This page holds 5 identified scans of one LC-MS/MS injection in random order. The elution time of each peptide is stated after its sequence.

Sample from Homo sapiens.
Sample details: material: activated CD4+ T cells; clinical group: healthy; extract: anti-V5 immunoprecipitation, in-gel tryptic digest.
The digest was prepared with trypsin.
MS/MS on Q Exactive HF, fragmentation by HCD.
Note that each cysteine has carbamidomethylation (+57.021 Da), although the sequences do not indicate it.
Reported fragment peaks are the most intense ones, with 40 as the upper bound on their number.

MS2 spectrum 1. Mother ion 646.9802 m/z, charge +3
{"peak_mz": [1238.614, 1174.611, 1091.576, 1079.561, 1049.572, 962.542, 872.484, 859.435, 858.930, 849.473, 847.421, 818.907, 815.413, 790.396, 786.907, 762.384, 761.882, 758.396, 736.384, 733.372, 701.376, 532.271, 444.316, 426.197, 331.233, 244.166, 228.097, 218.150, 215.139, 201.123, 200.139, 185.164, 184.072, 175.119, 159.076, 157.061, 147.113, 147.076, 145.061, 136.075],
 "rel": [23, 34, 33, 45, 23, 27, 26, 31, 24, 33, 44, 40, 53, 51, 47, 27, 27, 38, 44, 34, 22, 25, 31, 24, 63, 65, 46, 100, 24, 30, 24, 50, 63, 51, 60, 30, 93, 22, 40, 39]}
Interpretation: ASSGGGGGGLM[Oxidation]EEM[Oxidation]NKLLAK (prob. 99%)
Annotated peaks:
ion	m/z
internal SG	145.06
y(1)+	147.11
b(2)+	159.08
y(2)-H2O+	200.14
y(2)-NH3+	201.12
y(2)+	218.15
b(3)-H2O+	228.10
y(3)+	331.23
y(4)+	444.32
y(13)-CH4SO++	701.38
y(13)++	733.37
y(15)-CH4SO++	758.40
y(14)++	761.88
y(14)++ iso1	762.38
y(16)-CH4SO++	786.91
y(15)++	790.40
y(17)-CH4SO++	815.41
y(16)++	818.91
y(17)++	847.42
y(8)+	962.54
y(9)+	1091.58
y(10)-CH4SO+	1174.61
y(10)+	1238.61
RT (min): 74.1

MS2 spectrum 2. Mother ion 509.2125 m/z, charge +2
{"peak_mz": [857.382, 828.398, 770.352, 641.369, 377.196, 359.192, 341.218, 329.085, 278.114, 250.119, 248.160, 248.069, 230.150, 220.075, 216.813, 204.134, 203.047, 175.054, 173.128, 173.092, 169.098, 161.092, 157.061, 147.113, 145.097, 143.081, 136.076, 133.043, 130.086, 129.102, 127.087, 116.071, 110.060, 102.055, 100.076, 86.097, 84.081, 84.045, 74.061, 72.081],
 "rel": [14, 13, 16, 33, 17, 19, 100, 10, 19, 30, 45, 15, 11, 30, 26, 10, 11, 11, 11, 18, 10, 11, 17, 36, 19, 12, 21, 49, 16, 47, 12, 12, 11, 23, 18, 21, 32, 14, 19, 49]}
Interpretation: CSETYETK (prob. 99%)
Annotated peaks:
ion	m/z
Imm-T	74.06
Imm-E-H2O	84.05
Imm-K-NH3	84.08
Imm-E	102.06
y(1)-H2O+	129.10
y(1)-NH3+	130.09
a(1)+	133.04
Imm-Y	136.08
y(1)+	147.11
a(2)+	220.08
y(2)-H2O+	230.15
b(2)+	248.07
y(2)+	248.16
y(3)-H2O+	359.19
y(3)+	377.20
y(6)+	770.35
y(7)+	857.38
RT (min): 19.0

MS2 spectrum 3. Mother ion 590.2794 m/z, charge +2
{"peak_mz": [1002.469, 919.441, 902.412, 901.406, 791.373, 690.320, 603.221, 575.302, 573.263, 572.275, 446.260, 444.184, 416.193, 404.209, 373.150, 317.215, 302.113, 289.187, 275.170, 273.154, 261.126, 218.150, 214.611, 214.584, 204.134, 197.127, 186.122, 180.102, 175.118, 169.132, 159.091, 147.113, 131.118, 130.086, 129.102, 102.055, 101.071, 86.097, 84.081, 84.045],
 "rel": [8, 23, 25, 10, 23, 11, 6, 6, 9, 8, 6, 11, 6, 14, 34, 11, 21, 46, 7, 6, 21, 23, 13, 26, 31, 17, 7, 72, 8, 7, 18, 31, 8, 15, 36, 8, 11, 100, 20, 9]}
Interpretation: IM[Oxidation]QTDEEIGK (prob. 99%)
Annotated peaks:
ion	m/z
Imm-E-H2O	84.05
Imm-K-NH3	84.08
Imm-L/I	86.10
Imm-Q	101.07
Imm-E	102.06
y(1)-H2O+	129.10
y(1)-NH3+	130.09
y(1)+	147.11
y(2)-H2O+	186.12
b(2)-CH4SO+	197.13
y(2)+	204.13
b(2)+	261.13
y(3)+	317.22
y(4)+	446.26
y(5)+	575.30
y(6)+	690.32
y(7)+	791.37
y(8)-NH3+	902.41
y(8)+	919.44
y(9)-CH4SO+	1002.47
RT (min): 27.7

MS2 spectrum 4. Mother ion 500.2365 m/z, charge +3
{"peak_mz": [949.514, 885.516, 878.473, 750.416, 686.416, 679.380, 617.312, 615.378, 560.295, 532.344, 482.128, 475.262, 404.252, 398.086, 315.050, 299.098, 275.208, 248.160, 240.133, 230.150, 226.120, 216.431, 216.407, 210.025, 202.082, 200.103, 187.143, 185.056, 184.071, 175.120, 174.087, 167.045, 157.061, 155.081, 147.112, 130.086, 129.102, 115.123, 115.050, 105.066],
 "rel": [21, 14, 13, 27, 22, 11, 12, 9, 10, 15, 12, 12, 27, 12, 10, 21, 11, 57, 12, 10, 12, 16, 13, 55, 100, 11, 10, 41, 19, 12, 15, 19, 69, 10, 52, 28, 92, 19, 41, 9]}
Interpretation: SNNSM[Oxidation]AQAM[Oxidation]KGVTK (prob. 99%)
Annotated peaks:
ion	m/z
y(1)-H2O+	129.10
y(1)-NH3+	130.09
y(1)+	147.11
a(2)+	174.09
b(2)-H2O+	184.07
b(2)-NH3+	185.06
internal AQ	200.10
b(2)+	202.08
y(2)-H2O+	230.15
y(2)+	248.16
b(3)-NH3+	299.10
y(4)+	404.25
y(9)++	475.26
y(5)+	532.34
y(6)-CH4SO+	615.38
y(6)+	679.38
y(7)-CH4SO+	686.42
y(7)+	750.42
y(8)+	878.47
y(9)-CH4SO+	885.52
y(9)+	949.51
RT (min): 14.1

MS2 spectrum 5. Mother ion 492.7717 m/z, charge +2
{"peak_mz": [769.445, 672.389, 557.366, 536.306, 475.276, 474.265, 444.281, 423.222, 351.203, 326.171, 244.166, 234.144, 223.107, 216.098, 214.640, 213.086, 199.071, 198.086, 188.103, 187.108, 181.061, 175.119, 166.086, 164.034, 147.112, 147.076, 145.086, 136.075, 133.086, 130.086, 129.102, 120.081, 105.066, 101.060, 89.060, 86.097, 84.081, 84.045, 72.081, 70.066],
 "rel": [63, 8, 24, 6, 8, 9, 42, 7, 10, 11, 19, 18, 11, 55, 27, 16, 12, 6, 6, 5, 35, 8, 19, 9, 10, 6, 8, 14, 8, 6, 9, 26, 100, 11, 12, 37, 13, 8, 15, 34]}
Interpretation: SQPDLPISK (prob. 99%)
Annotated peaks:
ion	m/z
Imm-P	70.07
Imm-Q-NH3	84.05
Imm-K-NH3	84.08
Imm-L/I	86.10
y(1)-H2O+	129.10
y(1)-NH3+	130.09
y(1)+	147.11
a(2)+	188.10
b(2)-H2O+	198.09
b(2)-NH3+	199.07
internal PD	213.09
b(2)+	216.10
y(2)+	234.14
internal PDL	326.17
internal PDLP	423.22
y(4)+	444.28
internal PDLPI	536.31
y(5)+	557.37
y(6)+	672.39
y(7)+	769.45
RT (min): 41.5